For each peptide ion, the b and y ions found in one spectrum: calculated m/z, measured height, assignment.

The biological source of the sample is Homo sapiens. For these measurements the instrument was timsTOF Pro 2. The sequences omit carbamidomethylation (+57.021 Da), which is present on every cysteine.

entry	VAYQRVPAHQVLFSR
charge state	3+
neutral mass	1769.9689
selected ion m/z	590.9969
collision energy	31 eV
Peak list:
<309.672, 21> (b(5)++)
<334.176, 9> (b(3)+)
<375.219, 19> (y(6)++)
<409.219, 33> (y(3)+)
<443.251, 13> (b(8)++)
<443.748, 19> (y(7)++)
<462.235, 16> (b(4)+)
<511.780, 18> (b(9)++)
<522.303, 39> (y(4)+)
<527.793, 20> (y(9)++)
<575.809, 33> (b(10)++)
<577.327, 16> (y(10)++)
<618.336, 16> (b(5)+)
<621.372, 34> (y(5)+)
<625.344, 27> (b(11)++)
<655.378, 21> (y(11)++)
<717.404, 38> (b(6)+)
<719.407, 4> (y(12)++)
<749.430, 100> (y(6)+)
<800.939, 35> (y(13)++)
<836.458, 11> (y(14)++)
<885.494, 11> (b(8)+)
<886.489, 20> (y(7)+)
<957.526, 10> (y(8)+)
<1022.553, 13> (b(9)+)
<1054.579, 9> (y(9)+)

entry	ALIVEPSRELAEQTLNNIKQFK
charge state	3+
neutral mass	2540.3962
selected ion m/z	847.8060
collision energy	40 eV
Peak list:
<185.128, 10> (b(2)+)
<298.213, 49> (b(3)+)
<397.281, 23> (b(4)+)
<422.240, 76> (y(3)+)
<446.256, 25> (y(7)++)
<502.798, 10> (y(8)++)
<526.324, 36> (b(5)+)
<550.335, 30> (y(4)+)
<553.322, 37> (y(9)++)
<554.822, 49> (b(10)++)
<590.340, 13> (b(11)++)
<617.351, 45> (y(10)++)
<663.419, 43> (y(5)+)
<681.872, 57> (y(11)++)
<717.391, 60> (y(12)++)
<718.891, 28> (b(13)++)
<769.415, 24> (b(14)++)
<773.933, 27> (y(13)++)
<777.462, 23> (y(6)+)
<891.505, 35> (y(7)+)
<940.000, 10> (b(17)++)
<960.021, 37> (y(16)++)
<995.552, 27> (b(9)+)
<1004.589, 21> (y(8)+)
<1008.547, 100> (y(17)++)
<1073.069, 86> (y(18)++)
<1105.636, 11> (y(9)+)
<1108.636, 43> (b(10)+)
<1122.603, 37> (y(19)++)
<1124.618, 12> (b(20)++)
<1179.145, 29> (y(20)++)
<1179.673, 12> (b(11)+)
<1198.153, 41> (b(21)++)
<1233.695, 22> (y(10)+)
<1235.687, 47> (y(21)++)
<1308.716, 12> (b(12)+)
<1362.738, 10> (y(11)+)
<1436.774, 11> (b(13)+)

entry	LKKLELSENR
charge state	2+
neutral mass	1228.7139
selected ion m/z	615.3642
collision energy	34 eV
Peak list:
<242.186, 19> (b(2)+)
<289.162, 34> (y(2)+)
<370.281, 25> (b(3)+)
<483.365, 47> (b(4)+)
<505.237, 100> (y(4)+)
<612.408, 45> (b(5)+)
<618.321, 47> (y(5)+)
<747.363, 83> (y(6)+)
<860.447, 70> (y(7)+)
<941.567, 47> (b(8)+)
<988.542, 19> (y(8)+)
<1055.609, 10> (b(9)+)

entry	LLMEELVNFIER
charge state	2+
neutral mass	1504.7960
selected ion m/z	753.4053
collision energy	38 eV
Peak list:
<227.175, 28> (b(2)+)
<304.162, 100> (y(2)+)
<358.216, 35> (b(3)+)
<417.246, 17> (y(3)+)
<487.258, 7> (b(4)+)
<564.314, 35> (y(4)+)
<616.301, 88> (b(5)+)
<678.357, 60> (y(5)+)
<729.385, 16> (b(6)+)
<777.425, 59> (y(6)+)
<890.509, 28> (y(7)+)
<1019.552, 35> (y(8)+)
<1148.595, 57> (y(9)+)
<1279.635, 33> (y(10)+)